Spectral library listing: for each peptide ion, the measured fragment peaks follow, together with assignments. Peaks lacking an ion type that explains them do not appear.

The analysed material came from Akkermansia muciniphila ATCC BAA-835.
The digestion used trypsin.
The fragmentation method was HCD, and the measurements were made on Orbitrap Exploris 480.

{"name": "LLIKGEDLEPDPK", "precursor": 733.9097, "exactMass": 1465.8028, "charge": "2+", "ms2": [[129.102, 357, "y1-H2O"], [130.086, 15, "y1-NH3"], [147.113, 78, "y1"], [199.180, 157, "a2"], [213.086, 19, "internal PD"], [226.155, 111, "y2-H2O"], [227.175, 304, "b2"], [242.186, 111, "internal IK"], [244.165, 1000, "y2"], [340.259, 39, "b3"], [412.291, 32, "internal LIKG"], [415.182, 17, "internal GEDL"], [430.192, 19, "internal KGED"], [438.235, 14, "y4-H2O"], [456.245, 215, "y4"], [468.354, 16, "b4"], [525.377, 22, "b5"], [564.282, 116, "y10 2+"], [585.287, 22, "y5"], [620.823, 121, "y11 2+"], [654.421, 36, "b6"], [677.366, 36, "y12 2+"], [698.371, 70, "y6"], [769.447, 71, "b7"], [813.400, 38, "y7"], [882.534, 47, "b8"], [942.439, 41, "y8"], [999.463, 430, "y9"], [1011.571, 162, "b9"], [1127.557, 227, "y10"], [1205.644, 20, "b11-H2O"], [1223.651, 399, "b11"], [1240.639, 97, "y11"]]}
How sure: very high, 99%

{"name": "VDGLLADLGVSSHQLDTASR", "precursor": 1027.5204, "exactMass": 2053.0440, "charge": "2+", "ms2": [[175.119, 351, "y1"], [272.124, 272, "b3"], [286.140, 280, "internal DGL"], [385.207, 272, "b4"], [434.235, 394, "y4"], [549.264, 169, "y5"], [662.347, 176, "y6"], [684.362, 232, "b7"], [685.859, 187, "y13 2+"], [778.888, 257, "y15 2+"], [790.407, 236, "y7"], [797.448, 249, "b8"], [835.426, 270, "y16 2+"], [920.482, 344, "y18 2+"], [927.463, 239, "y8"], [1014.500, 279, "y9"], [1101.527, 947, "y10"], [1200.597, 264, "y11"], [1257.621, 1000, "y12"], [1370.704, 401, "y13"], [1485.731, 430, "y14"], [1556.770, 449, "y15"]]}
How sure: high, 90%

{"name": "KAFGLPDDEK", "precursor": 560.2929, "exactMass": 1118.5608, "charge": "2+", "ms2": [[102.055, 75, "imm. E"], [120.080, 97, "imm. F"], [129.102, 1000, "y1-H2O"], [130.086, 114, "y1-NH3"], [147.113, 213, "y1"], [258.145, 89, "y2-H2O"], [276.153, 91, "y2"], [517.310, 89, "b5"], [603.260, 375, "y5"], [773.367, 135, "y7"], [920.433, 258, "y8"], [991.470, 228, "y9"]]}
How sure: high, 90%

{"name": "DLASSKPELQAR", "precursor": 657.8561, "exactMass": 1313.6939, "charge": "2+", "ms2": [[175.119, 165, "y1"], [201.123, 219, "a2"], [216.134, 100, "internal SK"], [229.118, 247, "b2"], [300.155, 159, "b3"], [303.167, 46, "internal SSK"], [369.176, 45, "b4-H2O"], [374.210, 32, "y3"], [387.187, 54, "b4"], [421.251, 46, "y7 2+"], [456.208, 66, "b5-H2O"], [464.761, 32, "y8 2+"], [487.300, 62, "y4"], [508.280, 128, "y9 2+"], [534.791, 25, "y10-H2O 2+"], [543.799, 218, "y10 2+"], [600.341, 89, "y11 2+"], [616.340, 26, "y5"], [696.364, 94, "y6-NH3"], [713.394, 1000, "y6"], [841.490, 140, "y7"], [928.520, 183, "y8"], [1015.553, 232, "y9"], [1086.588, 147, "y10"]]}
How sure: very high, 99%